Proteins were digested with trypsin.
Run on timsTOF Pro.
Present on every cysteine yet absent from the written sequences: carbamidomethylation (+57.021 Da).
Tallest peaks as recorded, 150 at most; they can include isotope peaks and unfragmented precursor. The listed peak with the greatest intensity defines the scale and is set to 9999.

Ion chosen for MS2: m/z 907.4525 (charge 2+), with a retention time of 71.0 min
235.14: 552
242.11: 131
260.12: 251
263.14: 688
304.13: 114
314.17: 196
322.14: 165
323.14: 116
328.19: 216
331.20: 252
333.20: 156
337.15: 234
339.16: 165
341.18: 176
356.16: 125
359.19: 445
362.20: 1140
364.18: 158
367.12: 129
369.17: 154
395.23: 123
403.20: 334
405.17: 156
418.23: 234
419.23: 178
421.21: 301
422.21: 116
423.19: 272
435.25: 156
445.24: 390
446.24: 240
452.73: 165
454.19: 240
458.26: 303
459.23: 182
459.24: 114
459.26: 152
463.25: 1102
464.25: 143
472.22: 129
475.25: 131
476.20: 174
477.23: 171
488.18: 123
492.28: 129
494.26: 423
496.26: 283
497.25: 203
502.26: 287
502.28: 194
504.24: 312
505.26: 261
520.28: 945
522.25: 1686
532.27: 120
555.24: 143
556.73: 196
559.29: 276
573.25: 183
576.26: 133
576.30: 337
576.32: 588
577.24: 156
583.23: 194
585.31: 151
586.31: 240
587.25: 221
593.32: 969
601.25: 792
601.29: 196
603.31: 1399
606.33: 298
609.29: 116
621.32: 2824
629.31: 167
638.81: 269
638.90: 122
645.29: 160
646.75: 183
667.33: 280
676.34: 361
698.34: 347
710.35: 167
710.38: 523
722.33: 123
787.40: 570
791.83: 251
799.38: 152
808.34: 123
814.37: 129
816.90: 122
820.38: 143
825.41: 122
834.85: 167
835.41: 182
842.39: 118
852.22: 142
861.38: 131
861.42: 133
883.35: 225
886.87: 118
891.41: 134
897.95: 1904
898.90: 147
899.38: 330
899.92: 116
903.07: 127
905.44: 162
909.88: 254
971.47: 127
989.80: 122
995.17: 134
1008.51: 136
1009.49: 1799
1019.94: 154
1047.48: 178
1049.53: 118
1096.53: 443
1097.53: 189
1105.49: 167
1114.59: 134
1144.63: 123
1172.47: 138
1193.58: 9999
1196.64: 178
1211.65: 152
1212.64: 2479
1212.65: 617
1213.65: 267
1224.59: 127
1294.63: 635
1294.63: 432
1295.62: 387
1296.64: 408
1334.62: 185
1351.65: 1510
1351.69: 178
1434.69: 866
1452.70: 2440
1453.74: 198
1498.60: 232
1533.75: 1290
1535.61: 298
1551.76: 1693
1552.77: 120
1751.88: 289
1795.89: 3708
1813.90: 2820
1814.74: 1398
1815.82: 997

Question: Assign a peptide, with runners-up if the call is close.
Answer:
- YVVTGTPSPSDLTYWK [99%]

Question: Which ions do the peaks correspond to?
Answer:
235.14  a_2+
242.11  internal TGT-H2O
260.12  internal TGT
263.14  b_2+
359.19  internal VTGT
362.20  b_3+
445.24  b_4-H2O+
446.24  b_4-H2O+ 13C
463.25  b_4+
492.28  a_5+
496.26  y_3+
502.26  b_5-H2O+
505.26  y_8++
520.28  b_5+
593.32  a_6+
603.31  b_6-H2O+
621.32  b_6+
638.81  y_11-H2O++
667.33  y_12-H2O++
710.38  y_5+
787.40  b_8-H2O+
825.41  y_6+
1009.49  y_8+
1096.53  y_9+
1097.53  y_9+ 13C
1193.58  y_10+
1294.63  y_11+
1295.62  y_11+ 13C
1334.62  y_12-NH3+
1351.65  y_12+
1434.69  y_13-H2O+
1452.70  y_13+
1533.75  y_14-H2O+
1551.76  y_14+
1552.77  y_14+ 13C
1813.90  precursor+